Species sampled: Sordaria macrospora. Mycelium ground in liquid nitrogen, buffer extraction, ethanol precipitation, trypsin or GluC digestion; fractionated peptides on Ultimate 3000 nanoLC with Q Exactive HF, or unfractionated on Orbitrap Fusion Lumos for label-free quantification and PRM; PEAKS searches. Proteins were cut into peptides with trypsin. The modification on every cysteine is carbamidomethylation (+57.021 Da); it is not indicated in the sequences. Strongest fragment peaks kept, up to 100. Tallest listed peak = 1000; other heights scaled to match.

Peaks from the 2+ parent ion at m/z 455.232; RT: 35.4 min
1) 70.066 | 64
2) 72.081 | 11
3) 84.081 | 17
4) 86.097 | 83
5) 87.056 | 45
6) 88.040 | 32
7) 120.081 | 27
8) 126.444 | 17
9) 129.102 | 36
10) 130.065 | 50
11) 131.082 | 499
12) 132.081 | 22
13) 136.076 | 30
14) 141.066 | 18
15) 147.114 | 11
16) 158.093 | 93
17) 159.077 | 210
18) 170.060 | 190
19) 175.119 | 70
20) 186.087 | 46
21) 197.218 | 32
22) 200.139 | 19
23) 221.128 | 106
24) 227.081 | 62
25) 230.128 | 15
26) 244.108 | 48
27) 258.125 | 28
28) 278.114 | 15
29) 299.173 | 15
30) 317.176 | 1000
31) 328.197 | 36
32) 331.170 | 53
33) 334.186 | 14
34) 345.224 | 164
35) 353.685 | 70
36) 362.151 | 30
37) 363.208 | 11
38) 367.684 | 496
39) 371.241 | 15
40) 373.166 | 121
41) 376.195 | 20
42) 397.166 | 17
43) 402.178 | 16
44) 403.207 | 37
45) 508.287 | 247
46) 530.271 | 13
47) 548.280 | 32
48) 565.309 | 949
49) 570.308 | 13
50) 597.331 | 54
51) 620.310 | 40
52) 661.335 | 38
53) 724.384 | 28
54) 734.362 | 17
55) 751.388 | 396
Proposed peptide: SAWGYGLR
Estimated probability: 99%
Modified residues: none | Monoisotopic mass: 908.4505 Da | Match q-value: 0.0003 | From protein: Alpha-1,4 glucan phosphorylase (SMACR_09126, A0A8S8ZGG3) | Position in protein: 206-213 | Taxon: Sordaria macrospora | Precursor neutral mass: 908.449 Da | Peptide ends: one end was not made by the enzyme | Order not fixed by the main ion series: S1-A2, G6-L7
Ion assignments: {"175.12": "y(1)", "345.22": "y(3)", "508.29": "y(4)", "565.31": "y(5)", "751.39": "y(6)", "376.20": "y(6)^2", "159.08": "b(2)", "402.18": "b(4)", "158.09": "y(1)-NH3", "328.20": "y(3)-NH3", "548.28": "y(5)-NH3", "734.36": "y(6)-NH3", "367.68": "y(6)-NH3^2", "403.21": "y(7)-NH3^2", "141.07": "b(2)-H2O", "131.08": "a(2)", "230.13": "AW-CO internal", "244.11": "WG internal", "258.13": "AW internal", "278.11": "GYG internal", "86.10": "imm L/I", "136.08": "imm Y"}